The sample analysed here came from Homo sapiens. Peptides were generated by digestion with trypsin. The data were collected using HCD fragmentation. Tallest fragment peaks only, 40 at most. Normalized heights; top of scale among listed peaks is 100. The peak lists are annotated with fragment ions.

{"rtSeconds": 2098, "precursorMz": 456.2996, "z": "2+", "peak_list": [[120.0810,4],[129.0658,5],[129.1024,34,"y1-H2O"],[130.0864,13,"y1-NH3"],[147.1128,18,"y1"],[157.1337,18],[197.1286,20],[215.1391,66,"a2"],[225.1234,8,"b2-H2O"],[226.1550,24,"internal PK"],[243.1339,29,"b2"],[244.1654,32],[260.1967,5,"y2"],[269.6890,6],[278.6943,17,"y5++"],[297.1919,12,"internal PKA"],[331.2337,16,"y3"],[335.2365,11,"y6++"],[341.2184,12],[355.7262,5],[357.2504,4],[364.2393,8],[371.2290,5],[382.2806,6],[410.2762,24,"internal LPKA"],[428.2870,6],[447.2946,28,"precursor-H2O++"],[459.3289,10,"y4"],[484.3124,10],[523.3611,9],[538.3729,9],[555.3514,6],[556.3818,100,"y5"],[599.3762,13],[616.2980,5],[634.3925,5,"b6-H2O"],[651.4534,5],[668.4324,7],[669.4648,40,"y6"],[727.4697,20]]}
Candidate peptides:
1. EILPKALK	0.99
Modified residues: none
Elemental formula: C43H78N10O11
Calculated monoisotopic mass: 910.5852 Da
Precursor error: -0.6 ppm
Protein match: Uroporphyrinogen-III synthase (Mgu, P10746)
Species: Homo sapiens
Measured neutral mass: 910.585 Da